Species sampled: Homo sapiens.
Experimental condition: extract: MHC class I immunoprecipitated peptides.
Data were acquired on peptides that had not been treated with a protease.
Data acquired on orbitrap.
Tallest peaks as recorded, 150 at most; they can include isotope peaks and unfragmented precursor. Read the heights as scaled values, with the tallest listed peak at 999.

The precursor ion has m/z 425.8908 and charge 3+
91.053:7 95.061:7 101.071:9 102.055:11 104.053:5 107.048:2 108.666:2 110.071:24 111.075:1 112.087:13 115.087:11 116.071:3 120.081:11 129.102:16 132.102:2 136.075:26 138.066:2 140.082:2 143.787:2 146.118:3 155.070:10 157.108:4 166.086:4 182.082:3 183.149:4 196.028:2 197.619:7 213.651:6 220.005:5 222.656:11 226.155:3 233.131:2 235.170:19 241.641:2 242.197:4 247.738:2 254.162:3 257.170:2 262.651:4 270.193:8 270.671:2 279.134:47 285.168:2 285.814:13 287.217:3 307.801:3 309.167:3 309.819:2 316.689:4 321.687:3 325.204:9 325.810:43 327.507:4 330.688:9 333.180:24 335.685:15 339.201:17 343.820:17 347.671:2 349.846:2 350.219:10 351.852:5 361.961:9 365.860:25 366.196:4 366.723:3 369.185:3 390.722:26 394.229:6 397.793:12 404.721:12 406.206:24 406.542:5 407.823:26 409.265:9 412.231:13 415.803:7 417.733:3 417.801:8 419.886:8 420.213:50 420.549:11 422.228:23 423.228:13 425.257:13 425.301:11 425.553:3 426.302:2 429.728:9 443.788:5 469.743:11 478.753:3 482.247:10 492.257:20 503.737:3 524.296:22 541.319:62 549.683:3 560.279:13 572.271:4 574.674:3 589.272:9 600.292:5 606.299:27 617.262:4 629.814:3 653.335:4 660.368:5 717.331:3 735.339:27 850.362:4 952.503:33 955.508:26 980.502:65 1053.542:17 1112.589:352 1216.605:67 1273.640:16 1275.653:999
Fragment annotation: 182.082 [y1 +Y], 279.134 [y2 +P], 492.257 [y4 +GR], 606.299 [y5 +N], 735.339 [y6 +E], 850.362 [y7 +D], 503.737 [y8²⁺ +R], 560.279 [y9²⁺ +L], 270.193 [b2 +RL], 213.651 [b3²⁺ +R], 541.319 [b4 +D], 335.685 [b5²⁺ +E], 589.272 [y5-NH3], 717.331 [y6-H2O], 409.265 [b3-NH3], 524.296 [b4-NH3], 262.651 [b4-NH3²⁺], 653.335 [b5-NH3], 980.502 [b8-NH3], 242.197 [a2], 419.886 [p-H2O³⁺], 420.213 [p-NH3³⁺], 1275.653 [p], 102.055 [E immonium], 112.087 [R-NH3 immonium], 136.075 [Y immonium], 420.549 [p-NH3³⁺ M+1]
Peptide call: RLRDENGRPY (99%)
Mods: none
Elemental formula: C53H86N20O17
Calculated monoisotopic mass: 1274.6480 Da
Precursor mass error: +2.0 ppm
Explained intensity: 55%
Bonds covered: 8 of 9
Source protein: Endoplasmic reticulum membrane sensor NFE2L1 (NFE2L1, Q14494)
Protein positions: 724-733
Measured neutral mass: 1274.651 Da
Order not fixed by the main ion series: G7-R8